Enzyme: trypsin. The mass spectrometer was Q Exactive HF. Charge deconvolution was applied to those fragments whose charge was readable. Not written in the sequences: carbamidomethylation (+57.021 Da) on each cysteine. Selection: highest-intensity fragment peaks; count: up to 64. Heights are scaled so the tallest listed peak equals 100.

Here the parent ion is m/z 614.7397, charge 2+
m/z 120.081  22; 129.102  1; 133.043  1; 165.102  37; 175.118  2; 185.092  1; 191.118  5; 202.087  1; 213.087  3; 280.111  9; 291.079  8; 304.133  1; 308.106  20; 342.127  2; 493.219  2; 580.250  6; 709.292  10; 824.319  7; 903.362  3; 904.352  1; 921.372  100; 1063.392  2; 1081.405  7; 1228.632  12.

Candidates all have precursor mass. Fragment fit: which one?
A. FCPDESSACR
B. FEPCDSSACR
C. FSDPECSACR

Option A: FCPDESSACR. b and y ions matched in the spectrum: 8 for A, 4 for B and 3 for C.

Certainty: 99%
Fragment matches:
y1	175.118
y4	493.219
y5	580.250
y6	709.292
y7	824.319
y8	921.372
y9	1081.405
b2	308.106
y8-H2O	903.362
y8-NH3	904.352
y9-H2O	1063.392
a2	280.111
internal PD-CO	185.092
internal PD	213.087
internal PDE	342.127
immonium F	120.081
immonium C(cam)	133.043